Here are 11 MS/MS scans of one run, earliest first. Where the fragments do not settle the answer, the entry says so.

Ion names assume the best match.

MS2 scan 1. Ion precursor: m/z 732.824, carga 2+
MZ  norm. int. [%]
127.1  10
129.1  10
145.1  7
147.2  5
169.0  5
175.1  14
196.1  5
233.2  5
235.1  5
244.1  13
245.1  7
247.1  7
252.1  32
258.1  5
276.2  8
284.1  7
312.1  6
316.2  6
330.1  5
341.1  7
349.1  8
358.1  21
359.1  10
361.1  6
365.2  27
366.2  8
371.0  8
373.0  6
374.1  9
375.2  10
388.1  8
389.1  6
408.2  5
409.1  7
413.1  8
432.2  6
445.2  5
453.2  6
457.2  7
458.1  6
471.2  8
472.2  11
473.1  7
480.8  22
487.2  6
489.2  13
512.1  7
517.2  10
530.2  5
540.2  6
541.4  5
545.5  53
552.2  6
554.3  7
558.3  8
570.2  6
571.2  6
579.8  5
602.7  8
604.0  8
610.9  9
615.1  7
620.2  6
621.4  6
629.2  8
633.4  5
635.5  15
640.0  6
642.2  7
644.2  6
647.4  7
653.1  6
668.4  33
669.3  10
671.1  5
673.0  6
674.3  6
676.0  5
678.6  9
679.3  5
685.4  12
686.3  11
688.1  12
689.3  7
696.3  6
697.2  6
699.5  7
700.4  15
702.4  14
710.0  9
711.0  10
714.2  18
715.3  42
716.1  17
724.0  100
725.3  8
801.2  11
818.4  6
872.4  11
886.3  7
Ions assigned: no ion series assigned
What it could be: unassigned
Precursor neutral mass: 1463.633 Da

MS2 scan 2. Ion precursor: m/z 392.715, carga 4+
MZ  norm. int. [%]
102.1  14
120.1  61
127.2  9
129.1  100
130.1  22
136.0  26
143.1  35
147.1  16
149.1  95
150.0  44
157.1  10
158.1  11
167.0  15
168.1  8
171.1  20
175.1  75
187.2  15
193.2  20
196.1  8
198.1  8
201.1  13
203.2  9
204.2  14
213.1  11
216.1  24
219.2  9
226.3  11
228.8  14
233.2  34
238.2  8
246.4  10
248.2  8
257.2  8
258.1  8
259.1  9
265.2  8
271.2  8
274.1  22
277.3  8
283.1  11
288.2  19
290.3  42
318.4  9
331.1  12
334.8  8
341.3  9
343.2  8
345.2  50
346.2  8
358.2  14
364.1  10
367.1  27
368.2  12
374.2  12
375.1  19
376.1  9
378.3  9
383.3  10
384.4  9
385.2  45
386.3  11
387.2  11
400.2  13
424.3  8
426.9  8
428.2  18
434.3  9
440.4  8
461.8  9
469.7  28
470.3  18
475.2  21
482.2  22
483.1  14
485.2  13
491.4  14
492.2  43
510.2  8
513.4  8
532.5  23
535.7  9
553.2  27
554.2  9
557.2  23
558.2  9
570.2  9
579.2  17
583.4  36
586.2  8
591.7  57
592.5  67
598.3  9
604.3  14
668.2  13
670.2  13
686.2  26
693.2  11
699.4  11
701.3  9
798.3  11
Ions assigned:
a2: 143.1
b2: 171.1
y1: 175.1
y2-17: 271.2
y2: 288.2
y3: 385.2
b6: 570.2
y10^2: 591.7
b11^2: 592.5
y12^2: 699.4
What it could be:
1. AVSKPSRPDMNPIR	confident, 98%
Backbone bonds with an ion: 6 of 13
From protein: Cap-specific mRNA (nucleoside-2'-O-)-methyltransferase 1 (Cmtr1, Q9DBC3)
Position in protein: 688-701
Precursor neutral mass: 1566.831 Da

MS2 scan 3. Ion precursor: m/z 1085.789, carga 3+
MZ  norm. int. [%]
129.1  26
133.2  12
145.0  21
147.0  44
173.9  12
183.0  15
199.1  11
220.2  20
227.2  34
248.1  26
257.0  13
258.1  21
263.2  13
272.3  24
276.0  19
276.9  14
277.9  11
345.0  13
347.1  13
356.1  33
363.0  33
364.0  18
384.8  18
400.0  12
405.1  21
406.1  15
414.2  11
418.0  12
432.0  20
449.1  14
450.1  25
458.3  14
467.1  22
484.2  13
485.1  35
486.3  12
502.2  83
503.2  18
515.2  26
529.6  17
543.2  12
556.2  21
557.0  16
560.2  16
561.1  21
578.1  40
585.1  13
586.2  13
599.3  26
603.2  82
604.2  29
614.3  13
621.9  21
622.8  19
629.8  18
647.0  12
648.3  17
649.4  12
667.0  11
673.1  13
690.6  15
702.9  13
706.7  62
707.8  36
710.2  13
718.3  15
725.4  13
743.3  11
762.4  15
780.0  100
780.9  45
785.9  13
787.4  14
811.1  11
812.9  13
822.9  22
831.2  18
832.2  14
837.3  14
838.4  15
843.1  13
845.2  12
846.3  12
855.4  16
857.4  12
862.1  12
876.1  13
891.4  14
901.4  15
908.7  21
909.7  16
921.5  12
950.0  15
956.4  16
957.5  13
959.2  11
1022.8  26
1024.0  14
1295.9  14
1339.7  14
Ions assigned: no ion series assigned
What it could be: no reliable match
Precursor neutral mass: 3254.345 Da

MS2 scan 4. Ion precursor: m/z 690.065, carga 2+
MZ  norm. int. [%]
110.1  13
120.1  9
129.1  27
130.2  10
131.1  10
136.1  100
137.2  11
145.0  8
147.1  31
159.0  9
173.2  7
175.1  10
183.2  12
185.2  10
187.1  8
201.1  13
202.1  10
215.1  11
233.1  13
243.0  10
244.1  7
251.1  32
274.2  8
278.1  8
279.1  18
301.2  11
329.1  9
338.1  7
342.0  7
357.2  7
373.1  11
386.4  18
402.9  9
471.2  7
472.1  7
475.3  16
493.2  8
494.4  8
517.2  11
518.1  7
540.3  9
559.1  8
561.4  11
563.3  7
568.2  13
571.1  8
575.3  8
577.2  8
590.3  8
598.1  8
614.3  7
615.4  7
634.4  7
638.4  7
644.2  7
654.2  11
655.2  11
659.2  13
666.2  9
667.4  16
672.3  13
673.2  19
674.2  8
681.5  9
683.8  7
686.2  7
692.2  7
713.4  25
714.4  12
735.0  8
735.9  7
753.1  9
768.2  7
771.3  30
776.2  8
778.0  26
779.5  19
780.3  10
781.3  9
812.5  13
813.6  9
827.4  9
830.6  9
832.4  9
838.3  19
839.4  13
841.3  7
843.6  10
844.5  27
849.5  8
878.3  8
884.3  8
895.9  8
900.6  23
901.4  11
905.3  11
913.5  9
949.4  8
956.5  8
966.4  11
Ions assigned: no ion series assigned
What it could be: no confident match
Precursor neutral mass: 1378.115 Da

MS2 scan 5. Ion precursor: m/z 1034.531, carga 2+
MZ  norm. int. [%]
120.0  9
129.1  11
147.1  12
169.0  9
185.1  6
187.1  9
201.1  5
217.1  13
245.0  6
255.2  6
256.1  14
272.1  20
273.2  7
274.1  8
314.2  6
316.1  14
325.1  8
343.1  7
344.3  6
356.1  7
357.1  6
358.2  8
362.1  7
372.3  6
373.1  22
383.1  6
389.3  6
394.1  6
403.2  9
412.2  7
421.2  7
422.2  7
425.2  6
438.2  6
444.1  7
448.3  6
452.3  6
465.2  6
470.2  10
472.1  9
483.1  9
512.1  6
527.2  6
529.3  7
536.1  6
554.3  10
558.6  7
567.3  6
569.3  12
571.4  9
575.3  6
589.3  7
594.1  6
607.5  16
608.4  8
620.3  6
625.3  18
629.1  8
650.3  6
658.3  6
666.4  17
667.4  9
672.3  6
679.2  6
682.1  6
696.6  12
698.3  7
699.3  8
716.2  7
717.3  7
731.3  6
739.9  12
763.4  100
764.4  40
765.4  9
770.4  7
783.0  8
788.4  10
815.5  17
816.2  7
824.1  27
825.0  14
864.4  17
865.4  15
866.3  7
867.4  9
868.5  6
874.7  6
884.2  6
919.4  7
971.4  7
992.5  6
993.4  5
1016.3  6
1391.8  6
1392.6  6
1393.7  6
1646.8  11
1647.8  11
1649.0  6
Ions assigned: no ion series assigned
What it could be: no peptide assigned
Precursor neutral mass: 2067.047 Da

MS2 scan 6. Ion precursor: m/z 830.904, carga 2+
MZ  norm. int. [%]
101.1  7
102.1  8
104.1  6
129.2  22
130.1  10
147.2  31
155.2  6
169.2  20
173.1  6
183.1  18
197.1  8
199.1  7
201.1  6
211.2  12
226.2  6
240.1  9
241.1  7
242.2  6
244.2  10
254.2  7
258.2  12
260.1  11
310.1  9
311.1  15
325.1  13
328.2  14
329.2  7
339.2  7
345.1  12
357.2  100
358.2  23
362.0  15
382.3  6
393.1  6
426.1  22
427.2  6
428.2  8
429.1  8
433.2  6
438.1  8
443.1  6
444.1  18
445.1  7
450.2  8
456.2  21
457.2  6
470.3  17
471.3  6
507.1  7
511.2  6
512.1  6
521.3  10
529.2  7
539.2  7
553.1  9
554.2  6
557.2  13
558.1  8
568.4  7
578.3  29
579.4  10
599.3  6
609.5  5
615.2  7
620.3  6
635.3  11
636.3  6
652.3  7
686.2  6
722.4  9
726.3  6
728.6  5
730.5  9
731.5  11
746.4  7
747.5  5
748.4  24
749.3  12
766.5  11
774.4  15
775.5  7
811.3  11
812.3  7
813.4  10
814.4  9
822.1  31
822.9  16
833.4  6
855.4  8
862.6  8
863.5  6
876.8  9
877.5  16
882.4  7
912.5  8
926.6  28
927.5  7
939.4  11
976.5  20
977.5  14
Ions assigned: no ion series assigned
What it could be: none found
Precursor neutral mass: 1659.793 Da

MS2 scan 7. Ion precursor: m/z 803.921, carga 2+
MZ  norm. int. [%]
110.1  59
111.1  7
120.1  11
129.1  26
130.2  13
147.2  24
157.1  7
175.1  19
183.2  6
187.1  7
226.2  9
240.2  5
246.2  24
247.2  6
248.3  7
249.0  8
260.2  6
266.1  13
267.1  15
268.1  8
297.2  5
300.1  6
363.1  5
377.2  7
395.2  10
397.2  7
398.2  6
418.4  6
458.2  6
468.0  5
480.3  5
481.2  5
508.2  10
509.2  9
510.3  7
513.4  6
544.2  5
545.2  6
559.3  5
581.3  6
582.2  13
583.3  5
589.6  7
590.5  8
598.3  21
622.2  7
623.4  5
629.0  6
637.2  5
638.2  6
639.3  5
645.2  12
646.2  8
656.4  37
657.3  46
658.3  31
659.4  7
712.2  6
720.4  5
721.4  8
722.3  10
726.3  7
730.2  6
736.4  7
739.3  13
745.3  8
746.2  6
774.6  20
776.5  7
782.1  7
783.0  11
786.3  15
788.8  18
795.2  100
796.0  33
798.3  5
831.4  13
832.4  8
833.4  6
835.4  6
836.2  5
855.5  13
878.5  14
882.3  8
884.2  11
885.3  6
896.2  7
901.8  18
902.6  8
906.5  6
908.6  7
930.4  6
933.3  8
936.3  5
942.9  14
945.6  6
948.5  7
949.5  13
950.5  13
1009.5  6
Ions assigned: no ion series assigned
What it could be: unidentified
Precursor neutral mass: 1605.827 Da

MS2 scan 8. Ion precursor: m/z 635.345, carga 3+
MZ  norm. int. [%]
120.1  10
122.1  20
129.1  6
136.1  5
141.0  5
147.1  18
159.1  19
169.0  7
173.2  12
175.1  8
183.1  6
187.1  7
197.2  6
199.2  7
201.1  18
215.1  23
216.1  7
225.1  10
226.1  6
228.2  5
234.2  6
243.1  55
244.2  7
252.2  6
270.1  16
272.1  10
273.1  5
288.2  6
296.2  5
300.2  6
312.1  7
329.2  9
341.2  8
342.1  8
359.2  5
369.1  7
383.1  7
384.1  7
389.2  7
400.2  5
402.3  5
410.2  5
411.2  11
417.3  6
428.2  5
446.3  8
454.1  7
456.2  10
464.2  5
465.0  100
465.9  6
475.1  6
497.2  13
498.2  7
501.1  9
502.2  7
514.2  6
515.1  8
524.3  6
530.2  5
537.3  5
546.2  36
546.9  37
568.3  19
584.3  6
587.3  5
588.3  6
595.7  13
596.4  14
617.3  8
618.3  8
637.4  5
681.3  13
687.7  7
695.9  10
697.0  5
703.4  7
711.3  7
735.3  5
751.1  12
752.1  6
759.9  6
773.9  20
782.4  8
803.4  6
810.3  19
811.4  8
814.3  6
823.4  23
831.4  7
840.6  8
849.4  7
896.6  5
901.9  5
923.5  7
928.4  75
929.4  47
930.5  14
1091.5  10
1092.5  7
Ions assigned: no ion series assigned
What it could be: not identified
Precursor neutral mass: 1903.013 Da

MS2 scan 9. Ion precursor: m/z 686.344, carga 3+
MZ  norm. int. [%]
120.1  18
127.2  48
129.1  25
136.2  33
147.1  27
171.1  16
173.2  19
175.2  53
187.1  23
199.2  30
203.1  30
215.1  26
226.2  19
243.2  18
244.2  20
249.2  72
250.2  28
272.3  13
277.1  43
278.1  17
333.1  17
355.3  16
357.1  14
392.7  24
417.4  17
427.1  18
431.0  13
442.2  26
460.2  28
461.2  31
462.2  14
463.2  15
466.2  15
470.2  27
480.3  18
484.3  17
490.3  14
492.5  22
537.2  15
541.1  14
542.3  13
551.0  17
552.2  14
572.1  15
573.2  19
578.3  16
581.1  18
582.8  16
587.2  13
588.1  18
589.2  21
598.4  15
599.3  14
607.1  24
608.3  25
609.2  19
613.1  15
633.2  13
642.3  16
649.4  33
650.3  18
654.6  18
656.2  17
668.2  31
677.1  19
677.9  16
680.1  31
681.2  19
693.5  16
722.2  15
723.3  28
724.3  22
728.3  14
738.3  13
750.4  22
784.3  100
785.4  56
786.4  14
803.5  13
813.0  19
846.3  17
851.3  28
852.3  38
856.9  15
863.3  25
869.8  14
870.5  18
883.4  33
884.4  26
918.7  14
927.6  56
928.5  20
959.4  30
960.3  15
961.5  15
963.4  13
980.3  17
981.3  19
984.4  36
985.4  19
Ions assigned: no ion series assigned
What it could be: no confident match
Precursor neutral mass: 2056.010 Da

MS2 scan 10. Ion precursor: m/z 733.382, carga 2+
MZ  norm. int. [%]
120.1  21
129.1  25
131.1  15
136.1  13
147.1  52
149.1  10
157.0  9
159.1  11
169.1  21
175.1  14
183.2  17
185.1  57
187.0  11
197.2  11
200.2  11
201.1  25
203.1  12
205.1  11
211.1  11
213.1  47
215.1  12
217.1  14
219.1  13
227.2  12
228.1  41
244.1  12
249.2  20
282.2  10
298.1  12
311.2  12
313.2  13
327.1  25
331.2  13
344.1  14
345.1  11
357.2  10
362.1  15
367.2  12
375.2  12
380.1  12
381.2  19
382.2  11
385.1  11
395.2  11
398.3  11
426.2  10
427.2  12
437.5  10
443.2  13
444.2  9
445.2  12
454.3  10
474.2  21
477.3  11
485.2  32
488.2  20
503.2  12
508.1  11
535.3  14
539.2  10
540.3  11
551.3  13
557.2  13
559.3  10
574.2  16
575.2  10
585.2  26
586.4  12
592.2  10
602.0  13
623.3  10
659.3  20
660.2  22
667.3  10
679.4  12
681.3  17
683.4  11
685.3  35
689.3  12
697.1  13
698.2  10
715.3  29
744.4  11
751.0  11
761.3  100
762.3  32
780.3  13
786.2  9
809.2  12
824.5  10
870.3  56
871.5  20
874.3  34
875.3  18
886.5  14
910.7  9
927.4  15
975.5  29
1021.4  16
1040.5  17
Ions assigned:
imm F: 120.1
y1: 175.1
a2: 185.1
b2: 213.1
b3: 344.1
y3: 375.2
b4-18: 427.2
b4: 445.2
y4: 535.3
b5-18: 574.2
b5: 592.2
y6: 761.3
y6 iso1: 762.3
y7: 874.3
y7 iso1: 875.3
y8: 1021.4
What it could be:
1. VIMTFLPEC(+57.02)SLR	probable, 95%
Backbone bonds with an ion: 8 of 11
From protein: Terminal uridylyltransferase 4 (Tut4, B2RX14)
Position in protein: 406-417
Precursor neutral mass: 1464.749 Da

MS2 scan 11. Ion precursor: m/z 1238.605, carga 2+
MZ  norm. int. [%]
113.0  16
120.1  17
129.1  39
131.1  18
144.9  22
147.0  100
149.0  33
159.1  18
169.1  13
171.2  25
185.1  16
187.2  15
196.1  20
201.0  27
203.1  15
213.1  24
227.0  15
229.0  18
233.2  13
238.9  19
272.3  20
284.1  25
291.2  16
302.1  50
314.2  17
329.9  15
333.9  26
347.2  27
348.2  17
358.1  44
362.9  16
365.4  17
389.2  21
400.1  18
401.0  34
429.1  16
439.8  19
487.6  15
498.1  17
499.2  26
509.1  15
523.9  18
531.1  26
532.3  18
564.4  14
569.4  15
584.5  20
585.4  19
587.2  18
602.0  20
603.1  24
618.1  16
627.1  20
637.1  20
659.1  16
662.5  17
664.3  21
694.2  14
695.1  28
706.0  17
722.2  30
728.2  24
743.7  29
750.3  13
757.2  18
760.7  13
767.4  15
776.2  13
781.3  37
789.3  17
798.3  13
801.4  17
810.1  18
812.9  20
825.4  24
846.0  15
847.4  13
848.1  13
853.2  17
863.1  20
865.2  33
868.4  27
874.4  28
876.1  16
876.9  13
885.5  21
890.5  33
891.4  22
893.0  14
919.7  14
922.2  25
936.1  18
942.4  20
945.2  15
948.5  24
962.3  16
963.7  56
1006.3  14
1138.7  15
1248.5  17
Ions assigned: no ion series assigned
What it could be: unassigned
Precursor neutral mass: 2475.195 Da

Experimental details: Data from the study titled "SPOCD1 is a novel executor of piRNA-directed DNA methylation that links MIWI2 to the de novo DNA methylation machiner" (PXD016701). The sample comes from Mus musculus. The study asks how the piRNA-guided protein MIWI2 directs de novo DNA methylation of young transposable elements in male foetal germ cells. Anti-HA affinity purifications from foetal testes of mice carrying HA-tagged SPOCD1 were compared with the same purification from wild-type testes to find SPOCD1-associated proteins, with lysates treated with benzonase. Experimental condition: material: foetal testis; time: embryonic day 16.5; genotype: Spocd1 HA-tagged (Spocd1HA/+); treatment: benzonase; extract: anti-HA immunoprecipitation. Proteolysis was carried out with trypsin. MS instrument: Orbitrap Fusion Lumos | fragmentation: HCD. Fragment tolerance: 0.5 m/z.